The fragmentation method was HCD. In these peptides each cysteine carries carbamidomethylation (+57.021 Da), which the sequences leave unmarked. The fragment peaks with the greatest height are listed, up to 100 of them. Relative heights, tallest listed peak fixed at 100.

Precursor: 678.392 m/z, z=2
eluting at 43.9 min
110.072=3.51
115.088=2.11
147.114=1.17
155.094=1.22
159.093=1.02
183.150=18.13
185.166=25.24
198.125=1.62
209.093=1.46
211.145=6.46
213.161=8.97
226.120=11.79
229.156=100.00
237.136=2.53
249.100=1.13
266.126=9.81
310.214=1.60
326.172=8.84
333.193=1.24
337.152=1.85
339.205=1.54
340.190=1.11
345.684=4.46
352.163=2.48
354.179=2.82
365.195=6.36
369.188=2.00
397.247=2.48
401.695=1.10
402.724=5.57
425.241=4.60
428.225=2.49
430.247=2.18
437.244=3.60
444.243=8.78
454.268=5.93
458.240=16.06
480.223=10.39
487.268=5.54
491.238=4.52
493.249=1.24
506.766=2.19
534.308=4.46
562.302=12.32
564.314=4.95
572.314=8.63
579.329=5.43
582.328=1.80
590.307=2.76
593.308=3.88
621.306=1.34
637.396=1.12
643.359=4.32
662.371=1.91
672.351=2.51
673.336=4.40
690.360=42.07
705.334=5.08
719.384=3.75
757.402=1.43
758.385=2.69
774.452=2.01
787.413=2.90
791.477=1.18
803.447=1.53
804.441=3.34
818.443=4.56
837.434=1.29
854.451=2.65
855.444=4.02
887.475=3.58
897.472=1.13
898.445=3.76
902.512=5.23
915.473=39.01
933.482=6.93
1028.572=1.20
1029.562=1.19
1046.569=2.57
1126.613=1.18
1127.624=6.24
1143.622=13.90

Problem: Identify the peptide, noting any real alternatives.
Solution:
1) VLPIDVHQPQPL (0.99)

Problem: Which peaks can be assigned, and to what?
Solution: H immonium = 110.07, a2 = 185.17, int QP-CO = 198.13, y2-H2O = 211.15, b2 = 213.16, int QP = 226.12, y2 = 229.16, int VH = 237.14, int HQ = 266.13, b3 = 310.21, int PID = 326.17, y3-H2O = 339.21, y3-NH3 = 340.19, int DVH = 352.16, int QPQ = 354.18, int VHQ = 365.20, int PIDV = 425.24, y4-NH3 = 437.24, y4 = 454.27, y8-H2O^2+ = 458.24, int DVHQ = 480.22, int HQPQ = 491.24, int PIDVH = 562.30, b10^2+ = 564.31, y10^2+ = 572.31, y5 = 582.33, b6 = 637.40, int PIDVHQ = 690.36, y6 = 719.38, b7 = 774.45, b8 = 902.51, y8-H2O = 915.47, y8 = 933.48, y9 = 1046.57, b10 = 1127.62, y10 = 1143.62

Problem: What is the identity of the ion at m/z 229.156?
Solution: The peak at m/z 229.156 comes from y2, that is, the last 2 residues (PL), charge 1+.

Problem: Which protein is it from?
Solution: Phenylethanolamine N-methyltransferase (PNMT, P11086), residues 154 to 165.